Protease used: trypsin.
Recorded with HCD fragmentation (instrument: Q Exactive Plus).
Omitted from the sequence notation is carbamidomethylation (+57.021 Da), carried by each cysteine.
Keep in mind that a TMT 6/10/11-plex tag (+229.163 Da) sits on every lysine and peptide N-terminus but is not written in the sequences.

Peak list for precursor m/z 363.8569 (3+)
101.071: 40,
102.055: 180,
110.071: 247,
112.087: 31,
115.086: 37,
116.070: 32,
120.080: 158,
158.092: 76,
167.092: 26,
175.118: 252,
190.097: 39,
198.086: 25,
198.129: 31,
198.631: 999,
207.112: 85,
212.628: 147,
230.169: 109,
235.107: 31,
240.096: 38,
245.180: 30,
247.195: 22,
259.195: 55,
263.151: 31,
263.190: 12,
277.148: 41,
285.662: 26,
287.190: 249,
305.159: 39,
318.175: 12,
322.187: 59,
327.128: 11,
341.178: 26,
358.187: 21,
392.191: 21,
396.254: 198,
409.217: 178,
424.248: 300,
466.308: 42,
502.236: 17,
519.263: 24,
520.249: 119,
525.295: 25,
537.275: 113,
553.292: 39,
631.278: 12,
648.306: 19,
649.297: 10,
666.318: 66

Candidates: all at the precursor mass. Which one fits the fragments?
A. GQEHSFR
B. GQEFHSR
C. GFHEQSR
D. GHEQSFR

D fits best.

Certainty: very strong, 99%
Labelled peaks:
m/z 101.071: Q immonium
m/z 102.055: E immonium
m/z 110.071: H immonium
m/z 112.087: R-NH3 immonium
m/z 120.080: F immonium
m/z 158.092: y1-NH3
m/z 175.118: y1
m/z 207.112: internal-SF-CO
m/z 212.628: b2²⁺
m/z 230.169: cleaved tag
m/z 235.107: internal-SF
m/z 259.195: a1
m/z 277.148: b3²⁺
m/z 287.190: b1
m/z 305.159: y2-NH3
m/z 322.187: y2
m/z 341.178: b4²⁺
m/z 392.191: y3-NH3
m/z 396.254: a2
m/z 409.217: y3
m/z 424.248: b2
m/z 519.263: y4-H2O
m/z 520.249: y4-NH3
m/z 525.295: a3
m/z 537.275: y4
m/z 553.292: b3
m/z 648.306: y5-H2O
m/z 649.297: y5-NH3
m/z 666.318: y5